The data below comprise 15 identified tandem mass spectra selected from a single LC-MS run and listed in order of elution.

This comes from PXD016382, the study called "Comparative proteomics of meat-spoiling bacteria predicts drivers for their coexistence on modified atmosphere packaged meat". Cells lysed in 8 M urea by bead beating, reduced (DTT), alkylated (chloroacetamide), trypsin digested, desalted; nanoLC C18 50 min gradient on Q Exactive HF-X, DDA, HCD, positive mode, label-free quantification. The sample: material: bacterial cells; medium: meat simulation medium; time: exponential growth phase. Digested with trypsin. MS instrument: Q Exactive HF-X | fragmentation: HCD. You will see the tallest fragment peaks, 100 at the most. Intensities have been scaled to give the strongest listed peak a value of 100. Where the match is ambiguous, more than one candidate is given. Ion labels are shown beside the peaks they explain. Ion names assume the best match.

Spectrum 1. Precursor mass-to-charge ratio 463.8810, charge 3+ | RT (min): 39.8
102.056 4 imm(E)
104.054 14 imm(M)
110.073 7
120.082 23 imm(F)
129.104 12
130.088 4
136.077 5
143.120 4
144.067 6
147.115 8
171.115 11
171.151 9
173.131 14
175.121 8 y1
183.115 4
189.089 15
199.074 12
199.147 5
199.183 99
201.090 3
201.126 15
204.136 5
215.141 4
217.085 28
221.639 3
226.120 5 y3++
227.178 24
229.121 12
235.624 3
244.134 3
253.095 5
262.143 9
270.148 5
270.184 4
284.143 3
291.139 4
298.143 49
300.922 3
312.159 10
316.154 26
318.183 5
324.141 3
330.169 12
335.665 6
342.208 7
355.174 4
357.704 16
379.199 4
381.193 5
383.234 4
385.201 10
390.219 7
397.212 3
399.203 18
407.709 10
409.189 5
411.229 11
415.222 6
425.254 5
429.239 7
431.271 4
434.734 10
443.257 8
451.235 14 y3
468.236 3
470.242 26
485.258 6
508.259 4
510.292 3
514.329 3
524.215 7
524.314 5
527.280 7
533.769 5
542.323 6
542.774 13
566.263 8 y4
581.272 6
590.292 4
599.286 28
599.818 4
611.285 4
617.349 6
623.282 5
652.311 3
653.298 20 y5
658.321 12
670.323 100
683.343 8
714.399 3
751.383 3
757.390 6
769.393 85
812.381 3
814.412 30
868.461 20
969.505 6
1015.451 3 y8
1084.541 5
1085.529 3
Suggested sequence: MDKNTFSDFER, 0.90
Modifications: none
Bonds covered: 5 of 10
Probable co-eluting peptide: IGVMHWGK (2+), giving y1 147.115 | b2 171.115 | y2 204.136 | b3 270.184 | y3 390.219 | y4 527.280 | y5 658.321 | y6 757.390 | y7 814.412

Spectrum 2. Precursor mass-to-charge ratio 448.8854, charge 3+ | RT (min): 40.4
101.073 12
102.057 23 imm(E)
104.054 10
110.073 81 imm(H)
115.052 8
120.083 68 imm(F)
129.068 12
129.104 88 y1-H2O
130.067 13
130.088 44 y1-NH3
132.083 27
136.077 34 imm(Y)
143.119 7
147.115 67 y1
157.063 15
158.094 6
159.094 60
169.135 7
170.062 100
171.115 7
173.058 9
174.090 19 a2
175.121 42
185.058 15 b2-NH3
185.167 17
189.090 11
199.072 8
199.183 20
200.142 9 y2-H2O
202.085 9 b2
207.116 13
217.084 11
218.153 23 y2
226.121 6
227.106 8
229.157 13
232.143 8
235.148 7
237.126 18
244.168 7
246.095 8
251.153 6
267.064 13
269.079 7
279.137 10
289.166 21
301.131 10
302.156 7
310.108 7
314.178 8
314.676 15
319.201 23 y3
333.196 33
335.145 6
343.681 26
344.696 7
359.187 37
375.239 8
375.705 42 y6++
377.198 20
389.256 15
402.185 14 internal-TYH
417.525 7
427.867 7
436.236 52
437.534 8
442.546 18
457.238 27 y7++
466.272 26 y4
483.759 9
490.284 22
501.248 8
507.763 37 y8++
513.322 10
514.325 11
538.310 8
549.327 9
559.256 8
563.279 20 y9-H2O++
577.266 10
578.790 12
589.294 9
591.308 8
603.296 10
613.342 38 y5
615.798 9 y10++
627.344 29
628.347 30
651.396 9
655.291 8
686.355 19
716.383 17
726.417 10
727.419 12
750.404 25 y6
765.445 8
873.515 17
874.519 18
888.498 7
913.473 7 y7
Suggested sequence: NSETYHFFTAK, 0.99
Modifications: none
Bonds covered: 10 of 10

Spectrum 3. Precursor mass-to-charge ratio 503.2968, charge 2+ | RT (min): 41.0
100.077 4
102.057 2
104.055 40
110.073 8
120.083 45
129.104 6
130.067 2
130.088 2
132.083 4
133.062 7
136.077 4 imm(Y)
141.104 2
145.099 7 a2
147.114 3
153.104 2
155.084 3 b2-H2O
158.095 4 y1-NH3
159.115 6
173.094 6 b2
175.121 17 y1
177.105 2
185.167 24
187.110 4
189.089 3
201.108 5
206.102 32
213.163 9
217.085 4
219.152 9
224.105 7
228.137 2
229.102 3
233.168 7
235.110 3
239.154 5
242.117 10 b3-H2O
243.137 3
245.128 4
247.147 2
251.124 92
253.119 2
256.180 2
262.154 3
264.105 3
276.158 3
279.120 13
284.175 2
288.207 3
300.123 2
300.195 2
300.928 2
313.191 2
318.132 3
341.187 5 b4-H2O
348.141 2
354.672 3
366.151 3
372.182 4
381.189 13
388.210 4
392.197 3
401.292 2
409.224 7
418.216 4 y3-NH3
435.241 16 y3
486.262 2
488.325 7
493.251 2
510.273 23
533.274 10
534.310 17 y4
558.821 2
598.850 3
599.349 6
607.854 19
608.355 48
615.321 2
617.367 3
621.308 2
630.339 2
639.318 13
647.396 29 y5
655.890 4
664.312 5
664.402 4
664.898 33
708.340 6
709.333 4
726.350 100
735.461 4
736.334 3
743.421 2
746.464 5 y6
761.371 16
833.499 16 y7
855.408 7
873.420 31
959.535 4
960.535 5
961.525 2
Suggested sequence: ATSVIVPYR, 0.90
Modifications: none
Bonds covered: 6 of 8
Probable co-eluting peptide: MFSETFSR (2+), giving y2 262.154 | b2 279.120 | b3 366.151 | y3 409.224 | y4 510.273 | y5 639.318 | y6 726.350 | y7 873.420

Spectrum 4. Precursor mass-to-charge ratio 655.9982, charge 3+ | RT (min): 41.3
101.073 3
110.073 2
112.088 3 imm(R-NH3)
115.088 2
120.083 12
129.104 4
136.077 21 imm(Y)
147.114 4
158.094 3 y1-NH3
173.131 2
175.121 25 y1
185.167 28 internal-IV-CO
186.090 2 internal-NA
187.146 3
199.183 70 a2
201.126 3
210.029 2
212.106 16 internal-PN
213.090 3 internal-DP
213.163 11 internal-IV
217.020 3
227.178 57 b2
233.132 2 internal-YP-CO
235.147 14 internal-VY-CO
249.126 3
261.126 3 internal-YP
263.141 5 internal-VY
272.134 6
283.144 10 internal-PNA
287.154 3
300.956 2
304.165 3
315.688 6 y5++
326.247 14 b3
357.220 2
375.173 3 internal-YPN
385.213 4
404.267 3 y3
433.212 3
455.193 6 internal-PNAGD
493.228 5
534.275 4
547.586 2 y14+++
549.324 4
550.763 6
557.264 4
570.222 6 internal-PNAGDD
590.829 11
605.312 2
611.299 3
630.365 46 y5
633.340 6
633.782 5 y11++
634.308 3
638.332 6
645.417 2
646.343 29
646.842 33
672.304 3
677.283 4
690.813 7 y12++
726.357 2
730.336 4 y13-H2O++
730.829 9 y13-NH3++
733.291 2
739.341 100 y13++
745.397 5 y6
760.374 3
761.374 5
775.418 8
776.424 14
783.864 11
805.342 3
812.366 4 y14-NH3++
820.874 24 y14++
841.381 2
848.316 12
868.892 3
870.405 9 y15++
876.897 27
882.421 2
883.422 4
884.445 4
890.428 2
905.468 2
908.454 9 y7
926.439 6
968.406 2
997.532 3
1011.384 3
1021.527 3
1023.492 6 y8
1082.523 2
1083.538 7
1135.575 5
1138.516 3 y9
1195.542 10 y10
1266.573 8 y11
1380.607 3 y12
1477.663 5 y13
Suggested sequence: IIVYPNAGDDYDPETKR, 0.99
Modifications: none
Bonds covered: 13 of 16

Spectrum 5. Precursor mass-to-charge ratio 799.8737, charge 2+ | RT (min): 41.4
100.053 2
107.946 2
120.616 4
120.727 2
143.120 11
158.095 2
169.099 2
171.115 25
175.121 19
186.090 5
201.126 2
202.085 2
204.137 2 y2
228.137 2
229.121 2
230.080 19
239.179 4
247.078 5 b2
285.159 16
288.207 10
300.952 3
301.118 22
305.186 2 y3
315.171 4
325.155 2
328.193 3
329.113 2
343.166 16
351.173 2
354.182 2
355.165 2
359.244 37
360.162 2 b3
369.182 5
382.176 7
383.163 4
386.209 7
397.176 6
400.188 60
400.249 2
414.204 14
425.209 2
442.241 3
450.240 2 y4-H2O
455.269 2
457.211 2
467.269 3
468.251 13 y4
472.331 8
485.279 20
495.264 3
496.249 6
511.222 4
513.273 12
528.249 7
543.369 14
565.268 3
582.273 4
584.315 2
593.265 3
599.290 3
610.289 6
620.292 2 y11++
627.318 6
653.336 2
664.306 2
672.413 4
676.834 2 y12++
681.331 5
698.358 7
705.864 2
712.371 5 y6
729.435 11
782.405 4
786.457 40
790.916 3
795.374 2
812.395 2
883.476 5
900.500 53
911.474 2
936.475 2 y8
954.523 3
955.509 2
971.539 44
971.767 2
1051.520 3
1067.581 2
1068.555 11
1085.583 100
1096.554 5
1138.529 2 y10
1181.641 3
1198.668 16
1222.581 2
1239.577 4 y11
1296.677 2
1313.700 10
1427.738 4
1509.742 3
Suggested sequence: MDITSDSHPFYTGK, 0.90
Modifications: none
Bonds covered: 8 of 13

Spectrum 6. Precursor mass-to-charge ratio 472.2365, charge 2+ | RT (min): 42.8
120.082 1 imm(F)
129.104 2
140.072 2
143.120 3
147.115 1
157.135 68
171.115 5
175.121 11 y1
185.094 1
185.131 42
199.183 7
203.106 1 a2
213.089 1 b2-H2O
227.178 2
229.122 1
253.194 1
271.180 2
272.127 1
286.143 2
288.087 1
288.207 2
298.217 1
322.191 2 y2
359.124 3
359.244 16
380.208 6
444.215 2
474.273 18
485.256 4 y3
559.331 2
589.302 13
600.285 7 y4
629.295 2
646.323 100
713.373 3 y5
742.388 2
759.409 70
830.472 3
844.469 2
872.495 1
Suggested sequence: ETIDYFR, 0.90
Modifications: none
Bonds covered: 5 of 6

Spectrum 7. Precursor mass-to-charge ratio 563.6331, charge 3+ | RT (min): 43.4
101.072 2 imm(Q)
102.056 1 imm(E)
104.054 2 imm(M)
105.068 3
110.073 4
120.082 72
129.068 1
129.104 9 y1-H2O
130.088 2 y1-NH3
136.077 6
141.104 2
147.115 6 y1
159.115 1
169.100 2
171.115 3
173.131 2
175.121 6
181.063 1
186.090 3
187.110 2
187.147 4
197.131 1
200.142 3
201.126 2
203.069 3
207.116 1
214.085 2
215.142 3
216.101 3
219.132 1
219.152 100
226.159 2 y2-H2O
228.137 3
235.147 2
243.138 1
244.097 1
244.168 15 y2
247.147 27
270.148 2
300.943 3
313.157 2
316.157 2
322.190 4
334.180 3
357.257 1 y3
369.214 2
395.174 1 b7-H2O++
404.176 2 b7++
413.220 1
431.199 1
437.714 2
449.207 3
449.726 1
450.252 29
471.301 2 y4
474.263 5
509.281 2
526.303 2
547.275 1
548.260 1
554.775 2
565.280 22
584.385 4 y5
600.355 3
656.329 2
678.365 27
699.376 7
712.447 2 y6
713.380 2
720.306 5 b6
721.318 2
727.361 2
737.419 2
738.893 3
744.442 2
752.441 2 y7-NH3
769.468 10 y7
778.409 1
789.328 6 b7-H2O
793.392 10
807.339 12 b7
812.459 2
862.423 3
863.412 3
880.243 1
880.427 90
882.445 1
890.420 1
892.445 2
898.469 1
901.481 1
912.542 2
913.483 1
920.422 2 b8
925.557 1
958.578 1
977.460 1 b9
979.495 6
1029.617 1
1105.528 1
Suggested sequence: MRTESDSLGQLNIPK, 0.90
Modifications: none
Bonds covered: 9 of 14

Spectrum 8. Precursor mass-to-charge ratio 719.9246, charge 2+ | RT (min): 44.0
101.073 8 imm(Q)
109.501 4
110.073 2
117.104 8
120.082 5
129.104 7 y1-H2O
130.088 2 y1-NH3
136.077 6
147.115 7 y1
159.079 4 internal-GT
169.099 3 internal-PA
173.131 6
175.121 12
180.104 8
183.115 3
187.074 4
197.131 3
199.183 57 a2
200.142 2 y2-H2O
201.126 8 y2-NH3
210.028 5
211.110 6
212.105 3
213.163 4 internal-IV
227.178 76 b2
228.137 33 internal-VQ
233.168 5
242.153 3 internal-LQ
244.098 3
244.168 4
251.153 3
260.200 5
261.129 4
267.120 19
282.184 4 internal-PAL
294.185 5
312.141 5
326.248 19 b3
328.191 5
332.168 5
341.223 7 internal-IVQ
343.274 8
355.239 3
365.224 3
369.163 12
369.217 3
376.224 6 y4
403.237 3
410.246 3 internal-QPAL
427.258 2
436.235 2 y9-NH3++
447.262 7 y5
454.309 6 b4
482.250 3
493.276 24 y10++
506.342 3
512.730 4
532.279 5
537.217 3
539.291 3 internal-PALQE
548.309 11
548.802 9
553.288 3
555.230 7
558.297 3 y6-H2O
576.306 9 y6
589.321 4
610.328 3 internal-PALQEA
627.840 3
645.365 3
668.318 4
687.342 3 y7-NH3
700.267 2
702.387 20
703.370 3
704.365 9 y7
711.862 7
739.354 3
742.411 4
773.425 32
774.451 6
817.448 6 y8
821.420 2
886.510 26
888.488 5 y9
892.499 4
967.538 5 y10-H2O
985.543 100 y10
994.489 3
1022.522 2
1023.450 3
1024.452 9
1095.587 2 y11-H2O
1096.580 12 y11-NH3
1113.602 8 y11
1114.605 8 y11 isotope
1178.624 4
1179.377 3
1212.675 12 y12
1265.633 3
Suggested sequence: LIVQPALQEAGTAK, 0.99
Modifications: none
Bonds covered: 10 of 13

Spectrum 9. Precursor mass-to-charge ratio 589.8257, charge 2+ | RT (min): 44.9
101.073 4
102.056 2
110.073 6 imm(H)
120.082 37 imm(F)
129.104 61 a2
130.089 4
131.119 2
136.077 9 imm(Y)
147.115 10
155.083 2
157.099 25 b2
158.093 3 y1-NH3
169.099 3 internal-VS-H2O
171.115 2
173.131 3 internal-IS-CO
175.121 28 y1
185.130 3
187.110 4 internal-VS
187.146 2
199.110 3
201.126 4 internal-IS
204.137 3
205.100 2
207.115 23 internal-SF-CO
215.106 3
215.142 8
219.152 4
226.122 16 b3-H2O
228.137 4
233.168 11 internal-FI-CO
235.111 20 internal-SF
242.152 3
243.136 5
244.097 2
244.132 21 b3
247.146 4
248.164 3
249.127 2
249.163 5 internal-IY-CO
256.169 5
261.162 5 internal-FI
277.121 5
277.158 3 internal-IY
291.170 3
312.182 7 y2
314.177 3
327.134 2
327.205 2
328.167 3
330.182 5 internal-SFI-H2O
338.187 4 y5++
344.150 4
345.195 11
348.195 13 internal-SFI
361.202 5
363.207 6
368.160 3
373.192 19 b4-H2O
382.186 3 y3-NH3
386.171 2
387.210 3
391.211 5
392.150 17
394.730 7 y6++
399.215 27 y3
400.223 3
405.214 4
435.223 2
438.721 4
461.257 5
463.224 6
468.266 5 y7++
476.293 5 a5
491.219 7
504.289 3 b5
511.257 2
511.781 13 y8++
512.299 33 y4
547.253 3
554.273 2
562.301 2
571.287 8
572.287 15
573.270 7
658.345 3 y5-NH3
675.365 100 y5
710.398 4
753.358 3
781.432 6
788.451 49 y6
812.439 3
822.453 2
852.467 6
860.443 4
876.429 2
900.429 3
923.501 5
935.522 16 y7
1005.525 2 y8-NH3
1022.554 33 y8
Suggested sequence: GVSFIYISHR, 0.99
Modifications: none
Bonds covered: 8 of 9

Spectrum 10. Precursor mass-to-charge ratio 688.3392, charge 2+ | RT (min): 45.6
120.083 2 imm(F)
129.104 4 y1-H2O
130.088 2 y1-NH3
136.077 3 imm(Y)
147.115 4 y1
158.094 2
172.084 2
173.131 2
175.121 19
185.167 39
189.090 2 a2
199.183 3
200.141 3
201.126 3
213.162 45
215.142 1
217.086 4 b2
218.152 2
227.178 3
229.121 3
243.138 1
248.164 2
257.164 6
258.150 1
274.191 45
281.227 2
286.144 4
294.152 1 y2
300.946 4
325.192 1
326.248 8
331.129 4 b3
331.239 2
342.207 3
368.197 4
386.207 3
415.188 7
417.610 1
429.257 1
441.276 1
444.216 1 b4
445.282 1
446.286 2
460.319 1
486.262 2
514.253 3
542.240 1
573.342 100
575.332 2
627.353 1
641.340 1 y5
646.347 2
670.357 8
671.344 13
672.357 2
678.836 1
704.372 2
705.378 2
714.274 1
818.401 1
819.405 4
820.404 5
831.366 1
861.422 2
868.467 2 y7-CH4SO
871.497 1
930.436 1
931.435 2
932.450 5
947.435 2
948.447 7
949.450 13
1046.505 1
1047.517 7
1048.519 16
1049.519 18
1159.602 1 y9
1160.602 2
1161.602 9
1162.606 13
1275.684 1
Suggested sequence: SENIYQFTVM[Oxidation]K, 0.90
Modifications: oxidation on M10
Bonds covered: 6 of 10

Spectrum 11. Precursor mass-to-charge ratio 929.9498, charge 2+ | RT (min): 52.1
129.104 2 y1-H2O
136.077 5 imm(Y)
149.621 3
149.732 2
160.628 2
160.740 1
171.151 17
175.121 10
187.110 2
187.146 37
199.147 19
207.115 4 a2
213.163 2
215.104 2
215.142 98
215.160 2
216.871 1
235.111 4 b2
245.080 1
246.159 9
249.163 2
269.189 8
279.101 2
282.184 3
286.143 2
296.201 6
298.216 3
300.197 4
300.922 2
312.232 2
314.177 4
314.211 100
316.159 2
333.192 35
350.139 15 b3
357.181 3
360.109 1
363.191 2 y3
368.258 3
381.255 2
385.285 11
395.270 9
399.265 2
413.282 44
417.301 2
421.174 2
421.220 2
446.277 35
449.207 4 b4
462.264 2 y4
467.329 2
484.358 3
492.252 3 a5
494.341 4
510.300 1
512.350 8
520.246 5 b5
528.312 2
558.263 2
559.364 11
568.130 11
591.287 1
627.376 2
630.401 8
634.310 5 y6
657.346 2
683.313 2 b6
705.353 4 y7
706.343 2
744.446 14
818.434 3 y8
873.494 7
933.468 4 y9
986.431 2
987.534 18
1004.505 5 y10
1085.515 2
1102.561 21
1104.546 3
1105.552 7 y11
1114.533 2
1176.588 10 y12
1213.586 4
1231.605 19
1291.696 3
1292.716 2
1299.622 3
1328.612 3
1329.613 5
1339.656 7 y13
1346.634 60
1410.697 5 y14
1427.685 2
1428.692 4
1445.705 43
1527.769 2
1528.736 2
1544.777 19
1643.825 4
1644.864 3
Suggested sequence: AYDVAYATADLAGDVTDK, 0.90
Modifications: none
Bonds covered: 13 of 17
Probable co-eluting peptide: TLVVVDEDNENAILSAR (2+), giving y1 175.121 | b2 215.142 | y2 246.159 | b3 314.211 | y3 333.192 | b4 413.282 | y4 446.277 | b5 512.350 | y5 559.364 | b6 627.376 | y6 630.401 | y7 744.446 | y8 873.494 | y9 987.534 | y10 1102.561 | b10 1114.533 | y11 1231.605 | b12 1299.622 | y12 1346.634 | y13 1445.705 | y14 1544.777

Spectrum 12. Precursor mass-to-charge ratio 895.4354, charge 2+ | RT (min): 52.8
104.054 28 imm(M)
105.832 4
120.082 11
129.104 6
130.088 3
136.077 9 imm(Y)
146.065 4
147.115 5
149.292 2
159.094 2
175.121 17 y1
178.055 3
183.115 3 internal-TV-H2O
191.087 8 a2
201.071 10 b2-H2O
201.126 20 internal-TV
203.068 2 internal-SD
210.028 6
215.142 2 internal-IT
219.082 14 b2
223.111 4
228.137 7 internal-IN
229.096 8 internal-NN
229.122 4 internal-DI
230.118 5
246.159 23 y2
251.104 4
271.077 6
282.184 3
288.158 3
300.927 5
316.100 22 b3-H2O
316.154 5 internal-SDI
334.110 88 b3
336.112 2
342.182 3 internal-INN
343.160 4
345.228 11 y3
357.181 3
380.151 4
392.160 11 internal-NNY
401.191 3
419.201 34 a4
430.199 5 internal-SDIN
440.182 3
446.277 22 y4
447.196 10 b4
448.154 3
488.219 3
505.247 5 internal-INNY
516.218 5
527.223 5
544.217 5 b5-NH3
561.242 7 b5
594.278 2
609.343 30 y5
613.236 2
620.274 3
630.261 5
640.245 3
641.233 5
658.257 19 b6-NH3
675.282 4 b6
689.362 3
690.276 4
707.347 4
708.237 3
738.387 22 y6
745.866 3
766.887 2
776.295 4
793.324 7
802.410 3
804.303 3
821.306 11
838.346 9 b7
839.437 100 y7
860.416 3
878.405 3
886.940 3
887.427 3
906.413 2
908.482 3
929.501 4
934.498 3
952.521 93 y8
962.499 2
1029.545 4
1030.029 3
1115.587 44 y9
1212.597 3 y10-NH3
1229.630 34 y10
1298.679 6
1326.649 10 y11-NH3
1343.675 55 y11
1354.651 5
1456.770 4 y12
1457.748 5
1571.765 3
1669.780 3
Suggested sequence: MSDINNYITEYTVAR, 0.99
Modifications: none
Bonds covered: 13 of 14

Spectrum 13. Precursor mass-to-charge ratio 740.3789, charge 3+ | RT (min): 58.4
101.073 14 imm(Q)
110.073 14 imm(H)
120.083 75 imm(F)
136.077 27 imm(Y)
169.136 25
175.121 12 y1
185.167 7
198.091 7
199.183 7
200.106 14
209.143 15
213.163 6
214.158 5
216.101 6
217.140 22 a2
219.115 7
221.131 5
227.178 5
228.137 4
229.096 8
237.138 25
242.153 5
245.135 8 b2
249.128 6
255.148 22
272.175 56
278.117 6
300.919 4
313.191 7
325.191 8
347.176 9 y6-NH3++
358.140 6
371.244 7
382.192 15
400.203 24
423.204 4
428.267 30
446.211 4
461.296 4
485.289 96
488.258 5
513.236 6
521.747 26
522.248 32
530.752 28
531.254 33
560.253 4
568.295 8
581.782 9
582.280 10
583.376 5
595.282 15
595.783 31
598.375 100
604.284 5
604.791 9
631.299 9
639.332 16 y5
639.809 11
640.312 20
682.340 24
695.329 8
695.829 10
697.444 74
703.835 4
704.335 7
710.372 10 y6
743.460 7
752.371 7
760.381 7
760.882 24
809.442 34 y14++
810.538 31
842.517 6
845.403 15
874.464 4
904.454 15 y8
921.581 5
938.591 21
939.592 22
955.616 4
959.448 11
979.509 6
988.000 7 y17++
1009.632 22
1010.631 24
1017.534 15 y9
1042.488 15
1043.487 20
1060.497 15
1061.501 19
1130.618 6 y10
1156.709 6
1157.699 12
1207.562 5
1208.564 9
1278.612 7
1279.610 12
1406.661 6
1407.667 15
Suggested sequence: LMNNEPVQYILGHAPFYGR, 0.90
Modifications: none
Bonds covered: 8 of 18

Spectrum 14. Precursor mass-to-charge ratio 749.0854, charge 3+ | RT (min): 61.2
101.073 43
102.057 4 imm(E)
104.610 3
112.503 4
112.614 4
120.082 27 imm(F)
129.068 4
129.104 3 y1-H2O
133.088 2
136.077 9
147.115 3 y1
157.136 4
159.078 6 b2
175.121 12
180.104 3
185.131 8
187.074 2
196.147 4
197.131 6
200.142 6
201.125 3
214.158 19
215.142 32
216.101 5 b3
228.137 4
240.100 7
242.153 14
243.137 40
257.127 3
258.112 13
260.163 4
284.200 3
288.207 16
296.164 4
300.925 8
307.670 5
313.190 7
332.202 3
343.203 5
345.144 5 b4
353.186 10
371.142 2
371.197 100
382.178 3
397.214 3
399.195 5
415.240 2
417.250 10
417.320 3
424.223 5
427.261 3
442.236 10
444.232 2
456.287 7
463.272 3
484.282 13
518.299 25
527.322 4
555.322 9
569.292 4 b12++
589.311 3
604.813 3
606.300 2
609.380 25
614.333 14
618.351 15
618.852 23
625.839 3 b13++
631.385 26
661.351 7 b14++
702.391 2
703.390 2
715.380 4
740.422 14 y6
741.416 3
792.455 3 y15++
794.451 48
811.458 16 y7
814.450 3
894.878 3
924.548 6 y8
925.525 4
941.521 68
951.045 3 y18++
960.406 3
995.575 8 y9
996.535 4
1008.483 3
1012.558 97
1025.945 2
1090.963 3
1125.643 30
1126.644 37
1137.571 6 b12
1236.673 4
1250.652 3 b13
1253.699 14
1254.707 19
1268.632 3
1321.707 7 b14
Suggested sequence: TGGEFGLPHGLAIAIAM[Oxidation]PHVIK, 0.85; or something unlisted, 0.15
Modifications: oxidation on M17
Bonds covered: 10 of 21
Probable co-eluting peptide: LEQIAFYLTELR (2+), giving y1 175.121 | b2 243.137 | y2 288.207 | b3 371.197 | y3 417.250 | b4 484.282 | y4 518.299 | b5 555.322 | y5 631.385 | b6 702.391 | y6 794.451 | y7 941.521 | y8 1012.558 | y9 1125.643 | y10 1253.699

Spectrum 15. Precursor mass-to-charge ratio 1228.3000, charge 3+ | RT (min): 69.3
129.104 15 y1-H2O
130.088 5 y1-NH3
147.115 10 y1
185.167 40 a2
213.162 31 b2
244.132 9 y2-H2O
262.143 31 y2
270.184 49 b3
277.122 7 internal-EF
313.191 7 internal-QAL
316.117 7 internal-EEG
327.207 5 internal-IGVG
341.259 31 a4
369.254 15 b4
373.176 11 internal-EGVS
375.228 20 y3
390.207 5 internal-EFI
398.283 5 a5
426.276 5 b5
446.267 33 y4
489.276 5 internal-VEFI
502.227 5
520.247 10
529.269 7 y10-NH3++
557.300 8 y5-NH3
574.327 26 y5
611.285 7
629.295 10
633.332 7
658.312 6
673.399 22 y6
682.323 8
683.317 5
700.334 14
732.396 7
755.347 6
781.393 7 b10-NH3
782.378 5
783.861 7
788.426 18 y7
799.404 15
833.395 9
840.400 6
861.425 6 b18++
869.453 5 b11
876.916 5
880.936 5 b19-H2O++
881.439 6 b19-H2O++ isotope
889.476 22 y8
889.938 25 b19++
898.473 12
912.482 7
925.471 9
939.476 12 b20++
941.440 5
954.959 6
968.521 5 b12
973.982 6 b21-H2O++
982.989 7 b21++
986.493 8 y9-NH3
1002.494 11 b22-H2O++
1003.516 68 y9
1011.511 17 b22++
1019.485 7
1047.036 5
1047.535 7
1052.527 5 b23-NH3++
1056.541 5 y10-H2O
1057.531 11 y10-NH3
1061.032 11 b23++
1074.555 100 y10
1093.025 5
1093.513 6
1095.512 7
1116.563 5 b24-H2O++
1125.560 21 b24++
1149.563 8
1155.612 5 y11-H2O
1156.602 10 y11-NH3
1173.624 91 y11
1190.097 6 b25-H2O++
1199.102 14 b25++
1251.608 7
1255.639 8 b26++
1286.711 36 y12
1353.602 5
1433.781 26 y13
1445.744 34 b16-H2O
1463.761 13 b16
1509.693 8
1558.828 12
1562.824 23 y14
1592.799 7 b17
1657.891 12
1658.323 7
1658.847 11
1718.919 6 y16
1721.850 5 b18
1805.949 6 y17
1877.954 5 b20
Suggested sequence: VIGVGGGGSNAVNHMIEEGVSGVEFIVANTDVQALDK, 0.99
Modifications: none
Bonds covered: 27 of 36